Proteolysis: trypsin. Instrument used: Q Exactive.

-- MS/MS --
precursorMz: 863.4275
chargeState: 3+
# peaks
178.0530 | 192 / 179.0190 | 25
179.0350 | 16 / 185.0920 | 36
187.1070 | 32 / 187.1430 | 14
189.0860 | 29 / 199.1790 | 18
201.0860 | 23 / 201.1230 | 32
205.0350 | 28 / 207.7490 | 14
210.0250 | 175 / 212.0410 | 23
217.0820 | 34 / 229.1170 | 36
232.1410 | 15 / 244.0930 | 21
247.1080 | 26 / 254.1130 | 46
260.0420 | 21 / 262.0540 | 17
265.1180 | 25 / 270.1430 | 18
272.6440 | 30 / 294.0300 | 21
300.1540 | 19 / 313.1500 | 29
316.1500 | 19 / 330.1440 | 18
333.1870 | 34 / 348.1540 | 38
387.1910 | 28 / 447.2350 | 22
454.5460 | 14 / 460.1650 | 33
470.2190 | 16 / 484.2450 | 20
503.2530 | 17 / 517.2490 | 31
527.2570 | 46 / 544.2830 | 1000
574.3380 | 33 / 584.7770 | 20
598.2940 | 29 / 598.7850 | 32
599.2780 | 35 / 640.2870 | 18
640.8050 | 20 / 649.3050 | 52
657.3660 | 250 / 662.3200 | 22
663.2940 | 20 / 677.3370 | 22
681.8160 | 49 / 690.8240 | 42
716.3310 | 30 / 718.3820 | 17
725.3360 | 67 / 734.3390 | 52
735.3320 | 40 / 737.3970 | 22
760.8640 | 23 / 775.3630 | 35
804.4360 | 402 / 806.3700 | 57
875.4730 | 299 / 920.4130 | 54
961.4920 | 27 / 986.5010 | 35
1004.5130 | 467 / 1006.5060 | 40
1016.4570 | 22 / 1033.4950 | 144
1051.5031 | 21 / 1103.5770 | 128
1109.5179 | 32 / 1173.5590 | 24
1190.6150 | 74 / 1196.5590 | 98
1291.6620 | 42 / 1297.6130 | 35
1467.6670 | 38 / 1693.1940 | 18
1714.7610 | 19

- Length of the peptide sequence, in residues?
  24 residues long.

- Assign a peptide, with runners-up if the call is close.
  1) SENEKFAGGLYTTSVEAFIPNTGR (confident, 99%)

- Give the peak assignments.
  232.1410 -> y2+; 333.1870 -> y3+; 447.2350 -> y4+; 544.2830 -> y5+; 272.6440 -> y5++; 657.3660 -> y6+; 804.4360 -> y7+; 875.4730 -> y8+; 1004.5130 -> y9+; 1103.5770 -> y10+; 1190.6150 -> y11+; 1291.6620 -> y12+; 217.0820 -> b2+; 460.1650 -> b4+; 735.3320 -> b6+; 806.3700 -> b7+; 920.4130 -> b9+; 1033.4950 -> b10+; 517.2490 -> b10++; 1196.5590 -> b11+; 598.7850 -> b11++; 1297.6130 -> b12+; 649.3050 -> b12++; 527.2570 -> y5-NH3+; 986.5010 -> y9-H2O+; 1016.4570 -> b10-NH3+; 690.8240 -> b13-H2O++; 1467.6670 -> b14-H2O+; 734.3390 -> b14-H2O++; 189.0860 -> a2+; 187.1070 -> internal SV; 201.0860 -> internal EA; 201.1230 -> internal VE-CO; 229.1170 -> internal VE; 244.0930 -> internal EN; 247.1080 -> internal YT-H2O; 265.1180 -> internal YT; 300.1540 -> internal VEA; 313.1500 -> internal PNT; 316.1500 -> internal SVE; 330.1440 -> internal EAF-H2O; 348.1540 -> internal EAF

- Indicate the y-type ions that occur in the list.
  y2, y3, y4, y5, y6, y7, y8, y9, y10, y11 and y12.